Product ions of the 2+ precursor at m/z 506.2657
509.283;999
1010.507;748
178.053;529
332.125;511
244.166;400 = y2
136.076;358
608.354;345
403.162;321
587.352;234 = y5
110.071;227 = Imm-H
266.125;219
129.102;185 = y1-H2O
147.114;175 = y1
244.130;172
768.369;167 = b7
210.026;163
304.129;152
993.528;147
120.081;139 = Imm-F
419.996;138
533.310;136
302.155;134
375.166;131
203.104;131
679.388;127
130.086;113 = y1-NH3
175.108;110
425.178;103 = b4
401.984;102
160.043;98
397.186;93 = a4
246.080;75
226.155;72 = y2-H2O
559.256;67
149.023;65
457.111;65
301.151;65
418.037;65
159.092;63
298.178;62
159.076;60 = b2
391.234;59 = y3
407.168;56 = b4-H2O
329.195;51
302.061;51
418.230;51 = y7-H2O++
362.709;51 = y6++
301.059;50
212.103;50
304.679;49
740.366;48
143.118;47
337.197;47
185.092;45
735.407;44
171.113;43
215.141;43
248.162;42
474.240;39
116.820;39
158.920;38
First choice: GTEHPVFPK - 99%
Mods: none
Monoisotopic mass: 1010.5185 Da
Error: -1.7 ppm
Matched intensity: 24%
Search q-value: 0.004
Observed mass: 1010.517 Da
Stretches of unproven order: G1-T2, P5-V6

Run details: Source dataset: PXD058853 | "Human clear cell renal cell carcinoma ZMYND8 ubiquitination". The biological source of the sample is Homo sapiens. The study asks how the ubiquitin ligase adaptor SPOP modifies ZMYND8 in clear cell renal cell carcinoma and drives mTOR inhibitor resistance. For this dataset, tagged ZMYND8 was co-expressed with ubiquitin and SPOP in 293T cells and immunopurified (anti-HA or anti-Flag) to map ubiquitination sites. Sample conditions: strain: HEK293T; material: cell lysate immunoprecipitate; genotype: overexpression of tagged ZMYND8, ubiquitin and SPOP. Peptides were produced with trypsin as the protease. Acquisition was done on LTQ Orbitrap Elite. Fragment peaks have been charge-reduced to 1+ wherever their charge could be determined.